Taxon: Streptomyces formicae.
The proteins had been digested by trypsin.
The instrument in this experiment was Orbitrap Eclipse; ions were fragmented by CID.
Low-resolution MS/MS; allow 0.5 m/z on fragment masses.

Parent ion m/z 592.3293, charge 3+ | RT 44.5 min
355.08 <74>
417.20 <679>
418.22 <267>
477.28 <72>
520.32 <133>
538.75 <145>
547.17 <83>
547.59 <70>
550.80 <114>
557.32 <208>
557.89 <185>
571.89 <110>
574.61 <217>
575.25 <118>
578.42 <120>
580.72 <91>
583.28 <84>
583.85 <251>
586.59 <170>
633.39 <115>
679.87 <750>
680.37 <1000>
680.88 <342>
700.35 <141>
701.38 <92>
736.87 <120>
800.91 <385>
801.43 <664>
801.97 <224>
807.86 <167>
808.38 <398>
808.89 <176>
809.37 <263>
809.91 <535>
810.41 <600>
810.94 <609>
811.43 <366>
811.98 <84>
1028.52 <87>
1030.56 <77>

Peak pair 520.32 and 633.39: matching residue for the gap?
The residue mass of leucine or isoleucine (L/I) is 113.08, which matches the gap of 113.07.

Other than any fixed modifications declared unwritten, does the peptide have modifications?
The answer is yes: a TMTpro tag on the N-terminus.

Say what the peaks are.
mz,ion
417.20,y3+
700.35,y6+
571.89,y10++
520.32,b3+
633.39,b4+
538.75,b8++
680.37,b11++
736.87,b12++
800.91,b13++
418.22,y3+ isotope

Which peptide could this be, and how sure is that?
[TMTpro]-SGAIGQTRPADIER, probability 0.99

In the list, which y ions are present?
y3, y6 and y10.

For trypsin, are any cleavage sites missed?
No missed sites.

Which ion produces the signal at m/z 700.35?
The peak at m/z 700.35 is assigned to y6+, which represents the last 6 residues (PADIER), charge 1+.

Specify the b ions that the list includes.
b3, b4, b8, b11, b12 and b13.